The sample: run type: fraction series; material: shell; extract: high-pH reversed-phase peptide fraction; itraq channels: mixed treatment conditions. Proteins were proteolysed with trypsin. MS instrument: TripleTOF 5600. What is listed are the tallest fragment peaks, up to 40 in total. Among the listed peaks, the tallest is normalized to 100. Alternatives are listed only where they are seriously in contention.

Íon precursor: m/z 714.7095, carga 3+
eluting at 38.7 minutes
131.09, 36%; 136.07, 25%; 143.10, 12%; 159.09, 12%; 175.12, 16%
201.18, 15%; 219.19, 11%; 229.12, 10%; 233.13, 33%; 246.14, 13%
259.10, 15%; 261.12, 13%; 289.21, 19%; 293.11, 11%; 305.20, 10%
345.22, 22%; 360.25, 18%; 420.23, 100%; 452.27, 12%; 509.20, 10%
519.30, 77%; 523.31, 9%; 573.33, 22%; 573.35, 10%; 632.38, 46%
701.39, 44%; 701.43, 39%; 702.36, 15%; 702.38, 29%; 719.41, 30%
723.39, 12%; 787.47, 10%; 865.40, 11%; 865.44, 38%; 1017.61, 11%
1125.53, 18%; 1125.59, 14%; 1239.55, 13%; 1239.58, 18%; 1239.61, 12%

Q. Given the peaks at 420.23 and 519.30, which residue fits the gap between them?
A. The spacing of 99.07 matches valine (V), whose residue mass is 99.07.

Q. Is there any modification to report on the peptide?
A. Yes. Reportable: an iTRAQ 8-plex tag on the N-terminus.

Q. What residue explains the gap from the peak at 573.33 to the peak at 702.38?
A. The gap is 129.05, which matches glutamate (E), residue mass 129.04.

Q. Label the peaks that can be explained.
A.
| m/z | ion |
|---|---|
| 175.12 | y1 +R |
| 345.22 | y3 +LG |
| 573.33 | y5 +VE |
| 702.38 | y6 +E |
| 865.44 | y7 +Y |
| 1125.53 | y9 +PY |
| 1239.61 | y11 +GG |
| 420.23 | b1 +(+304.21)-D |
| 519.30 | b2 +V |
| 632.38 | b3 +I |
| 719.41 | b4 +S |
| 229.12 | y4-17^2+ |
| 701.39 | b4-18 |
| 233.13 | int(PY-28) |
| 261.12 | int(PY) |
| 136.07 | Imm-Y |

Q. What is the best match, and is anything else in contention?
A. (+304.21)-DVISLAGGPYYEVELGR
Match probability: 0.99

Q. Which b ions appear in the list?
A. b1, b2, b3 and b4.